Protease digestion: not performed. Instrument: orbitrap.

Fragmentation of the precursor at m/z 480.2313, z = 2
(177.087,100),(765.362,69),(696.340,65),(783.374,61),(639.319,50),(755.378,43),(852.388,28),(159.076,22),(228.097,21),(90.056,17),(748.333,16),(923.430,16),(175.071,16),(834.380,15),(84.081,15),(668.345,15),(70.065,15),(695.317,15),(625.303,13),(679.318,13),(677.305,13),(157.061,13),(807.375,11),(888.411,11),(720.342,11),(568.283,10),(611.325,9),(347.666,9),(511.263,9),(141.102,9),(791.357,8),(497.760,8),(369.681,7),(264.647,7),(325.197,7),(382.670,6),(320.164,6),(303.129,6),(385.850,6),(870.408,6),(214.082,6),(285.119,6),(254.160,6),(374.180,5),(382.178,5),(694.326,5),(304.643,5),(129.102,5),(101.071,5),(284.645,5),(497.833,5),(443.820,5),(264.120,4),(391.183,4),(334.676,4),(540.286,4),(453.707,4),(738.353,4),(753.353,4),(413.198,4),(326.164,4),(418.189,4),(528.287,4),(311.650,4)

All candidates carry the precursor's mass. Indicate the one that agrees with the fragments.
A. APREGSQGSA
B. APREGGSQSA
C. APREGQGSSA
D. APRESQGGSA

Which one? C, APREGQGSSA. How many b and y ions does each candidate match? 8 for A, 10 for B, 12 for C and 7 for D.

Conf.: 99%
Labelled peaks: y1 = 90.056, y2 = 177.087, y3 = 264.120, y8 = 791.357, y9 = 888.411, b3 = 325.197, b5 = 511.263, b6 = 639.319, b6++ = 320.164, b7 = 696.340, b8 = 783.374, b9 = 870.408, y2-H2O = 159.076, y4-H2O = 303.129, b6-NH3++ = 311.650, b7-NH3 = 679.318, b8-H2O = 765.362, b9-H2O = 852.388, a2 = 141.102, a6 = 611.325, a7 = 668.345, a8 = 755.378, int. SS-H2O = 157.061, int. SS = 175.071, int. PR = 254.160, int. PREGQ = 568.283, int. PREGQG = 625.303, P immonium = 70.065, Q immonium = 101.071